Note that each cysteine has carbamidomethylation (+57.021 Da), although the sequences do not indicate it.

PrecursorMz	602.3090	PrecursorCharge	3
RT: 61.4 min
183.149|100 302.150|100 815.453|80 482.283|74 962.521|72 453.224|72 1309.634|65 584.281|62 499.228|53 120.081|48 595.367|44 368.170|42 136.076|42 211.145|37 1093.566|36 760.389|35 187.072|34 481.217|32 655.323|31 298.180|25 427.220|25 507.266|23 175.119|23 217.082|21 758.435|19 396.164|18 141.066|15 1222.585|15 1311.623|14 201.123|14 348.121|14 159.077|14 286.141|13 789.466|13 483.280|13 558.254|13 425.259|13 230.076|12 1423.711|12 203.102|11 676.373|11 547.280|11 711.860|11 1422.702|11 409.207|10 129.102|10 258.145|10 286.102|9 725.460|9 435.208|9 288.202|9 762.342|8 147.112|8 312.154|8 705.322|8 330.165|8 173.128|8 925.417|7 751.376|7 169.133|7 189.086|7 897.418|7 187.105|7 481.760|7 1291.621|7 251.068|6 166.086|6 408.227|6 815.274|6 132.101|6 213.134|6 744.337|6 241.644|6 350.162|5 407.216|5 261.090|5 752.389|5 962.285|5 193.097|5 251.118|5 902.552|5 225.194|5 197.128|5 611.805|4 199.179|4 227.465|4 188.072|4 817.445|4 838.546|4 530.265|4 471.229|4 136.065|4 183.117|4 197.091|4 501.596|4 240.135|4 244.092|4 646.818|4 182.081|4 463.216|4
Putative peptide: ADVPLSEMFGYIGHLR (confidence 99%)
Elemental formula: C82H125N21O23S | Theoretical neutral mass: 1803.8978 Da | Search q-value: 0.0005
Marked peaks: imm F = 120.081, imm Y = 136.076, a2 = 159.077, VP-28 internal = 169.133, LS-28 internal = 173.128, y1 = 175.119, PL-28 internal = 183.149, b2 = 187.072, SE-28 internal = 189.086, VP internal = 197.128, LS internal = 201.123, PL internal = 211.145, y3^2 = 213.134, SE internal = 217.082, y4^2 = 241.644, a3 = 258.145, EM internal = 261.090, b3 = 286.141, y2 = 288.202, DVP internal = 312.154, LSE internal = 330.165, SEM internal = 348.121, y7^2 = 408.227, y3 = 425.259, PLSE internal = 427.220, y8^2 = 481.760, y4 = 482.283, y9^2 = 547.280, y5 = 595.367, y10^2 = 611.805, y11-17^2 = 646.818, y11^2 = 655.323, PLSEMF internal = 705.322, y12^2 = 711.860, y13-18^2 = 751.376, y6 = 758.435, y13^2 = 760.389, y7 = 815.453, y8 = 962.521, y9 = 1093.566, y10 = 1222.585, y11-18 = 1291.621, y11 = 1309.634, y12 = 1422.702, y12 isotope = 1423.711

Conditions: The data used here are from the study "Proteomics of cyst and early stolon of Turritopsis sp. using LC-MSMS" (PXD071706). The digest was prepared with trypsin. Data were collected with HCD fragmentation on LTQ Orbitrap.